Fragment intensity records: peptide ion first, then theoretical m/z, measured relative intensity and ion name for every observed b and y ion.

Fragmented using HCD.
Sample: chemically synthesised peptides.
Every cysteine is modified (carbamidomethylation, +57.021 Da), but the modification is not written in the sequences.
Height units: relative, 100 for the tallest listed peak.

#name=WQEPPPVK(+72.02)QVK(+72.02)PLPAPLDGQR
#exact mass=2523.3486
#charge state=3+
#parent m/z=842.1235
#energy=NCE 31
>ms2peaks
175.119 100 [y1+]
238.117 2 [y4++]
315.145 35 [b2+]
360.199 21 [y3+]
427.230 17 [y8++]
444.188 20 [b3+]
475.226 3 [y4+]
517.769 2 [b8++]
532.298 2 [y10++]
631.332 5 [b10++]
632.356 43 [y11++]
685.363 8 [y6+]
745.920 2 [y13++]
834.414 17 [b7+]
853.453 48 [y8+]
944.039 2 [y16++]
966.537 4 [y9+]
992.565 1 [y17++]
1025.572 1 [b17++]
1034.531 4 [b8+]
1041.091 7 [y18++]
1063.589 65 [y10+]
1105.613 1 [y19++]
1162.589 9 [b9+]
1261.658 18 [b10+]
1263.706 9 [y11+]
1362.774 1 [y12+]
1461.774 1 [b11+]
$$$$

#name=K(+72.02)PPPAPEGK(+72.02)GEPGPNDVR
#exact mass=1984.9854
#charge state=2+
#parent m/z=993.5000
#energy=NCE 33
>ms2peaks
175.119 35 [y1+]
274.187 47 [y2+]
298.176 28 [b2+]
395.229 22 [b3+]
563.319 10 [b5+]
712.344 17 [y13++]
754.384 53 [y7+]
796.389 8 [y15++]
844.916 100 [y16++]
893.442 48 [y17++]
940.448 12 [y9+]
1197.586 12 [y11+]
1232.616 7 [b11+]
1423.681 40 [y13+]
1494.718 10 [y14+]
1591.771 26 [y15+]
1688.824 60 [y16+]
$$$$

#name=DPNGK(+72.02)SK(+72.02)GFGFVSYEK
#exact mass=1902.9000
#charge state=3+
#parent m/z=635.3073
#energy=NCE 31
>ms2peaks
147.113 100 [y1+]
213.087 10 [b2+]
276.155 44 [y2+]
327.130 23 [b3+]
384.151 4 [b4+]
415.208 8 [y7++]
436.211 15 [b7++]
439.219 17 [y3+]
464.722 11 [b8++]
517.253 5 [y9++]
526.251 87 [y4+]
584.267 38 [b5+]
625.319 62 [y5+]
671.299 11 [b6+]
772.388 17 [y6+]
829.409 91 [y7+]
871.416 16 [b7+]
928.437 20 [b8+]
976.477 19 [y8+]
1033.499 32 [y9+]
1075.505 4 [b9+]
1132.527 5 [b10+]
1320.647 5 [y11+]
$$$$